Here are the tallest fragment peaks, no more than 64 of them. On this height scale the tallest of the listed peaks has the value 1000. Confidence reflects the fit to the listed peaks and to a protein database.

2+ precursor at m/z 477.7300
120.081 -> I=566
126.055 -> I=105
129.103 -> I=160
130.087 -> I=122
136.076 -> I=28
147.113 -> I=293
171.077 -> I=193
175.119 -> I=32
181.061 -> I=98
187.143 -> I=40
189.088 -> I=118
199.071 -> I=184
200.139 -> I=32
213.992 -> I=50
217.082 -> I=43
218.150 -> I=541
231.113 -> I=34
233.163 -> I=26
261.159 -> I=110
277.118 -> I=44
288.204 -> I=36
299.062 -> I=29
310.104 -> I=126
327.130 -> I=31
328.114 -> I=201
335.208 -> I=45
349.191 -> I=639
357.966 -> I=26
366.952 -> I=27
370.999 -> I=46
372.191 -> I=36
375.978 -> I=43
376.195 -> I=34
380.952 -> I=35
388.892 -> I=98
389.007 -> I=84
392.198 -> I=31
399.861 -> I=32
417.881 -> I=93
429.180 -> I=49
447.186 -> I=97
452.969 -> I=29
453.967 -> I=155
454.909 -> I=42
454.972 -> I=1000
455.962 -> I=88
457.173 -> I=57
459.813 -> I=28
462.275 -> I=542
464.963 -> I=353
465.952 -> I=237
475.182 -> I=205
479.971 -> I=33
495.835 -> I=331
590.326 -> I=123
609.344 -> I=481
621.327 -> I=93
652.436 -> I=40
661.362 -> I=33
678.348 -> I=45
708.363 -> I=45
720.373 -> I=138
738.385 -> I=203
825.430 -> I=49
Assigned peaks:
| m/z | ion |
|---|---|
| 147.11 | y1 +K |
| 218.15 | y2 +A |
| 349.19 | y3 +M |
| 462.28 | y4 +L |
| 609.34 | y5 +F |
| 738.39 | y6 +Q[Deamidated] |
| 217.08 | b2 +ES |
| 129.10 | y1-18 |
| 130.09 | y1-17 |
| 200.14 | y2-18 |
| 199.07 | b2-18 |
| 328.11 | b3-18 |
| 475.18 | b4-18 |
| 189.09 | a2 |
| 233.16 | internal-FL-28 |
| 261.16 | internal-FL |
| 277.12 | internal-Q[Deamidated]F |
| 392.20 | internal-FLM |
| 120.08 | immonium F |
Candidate sequences:
1) ESQ[Deamidated]FLMAK (fairly high, 90%)
PTMs: deamidation on Q3 | Monoisotopic mass: 953.4528 Da | Error: -7.7 ppm | Backbone bonds with an ion: 6 of 7 | Protein's organism: Homo sapiens | Order taken from the database: E1-S2

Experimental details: Sample organism: Homo sapiens. The digest was prepared with trypsin. Fragmented by HCD.